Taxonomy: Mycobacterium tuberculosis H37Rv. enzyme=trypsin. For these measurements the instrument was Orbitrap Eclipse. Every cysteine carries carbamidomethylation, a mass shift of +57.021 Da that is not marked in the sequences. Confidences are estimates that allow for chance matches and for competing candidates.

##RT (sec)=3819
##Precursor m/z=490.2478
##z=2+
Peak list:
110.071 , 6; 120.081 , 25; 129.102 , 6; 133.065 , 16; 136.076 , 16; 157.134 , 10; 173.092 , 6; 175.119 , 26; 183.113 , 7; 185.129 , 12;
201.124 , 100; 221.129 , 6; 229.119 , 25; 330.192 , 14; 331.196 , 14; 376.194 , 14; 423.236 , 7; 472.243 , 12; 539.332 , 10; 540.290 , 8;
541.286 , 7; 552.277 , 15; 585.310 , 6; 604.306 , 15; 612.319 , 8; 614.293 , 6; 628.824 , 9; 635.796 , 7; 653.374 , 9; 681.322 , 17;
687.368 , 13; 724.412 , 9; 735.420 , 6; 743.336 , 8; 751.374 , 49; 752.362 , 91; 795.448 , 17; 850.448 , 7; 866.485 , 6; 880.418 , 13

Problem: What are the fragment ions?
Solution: y1 175.119, y4 376.194, y7 751.374, y8 880.418, b2 229.119, a2 201.124, F immonium 120.081

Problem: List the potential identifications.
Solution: VEFDLSGGR
Conf.: high, 99%
Likely also present: RVDQDELAAASHR [z=3] - y5 541.286, y6 612.319, b5 614.293, b6 743.336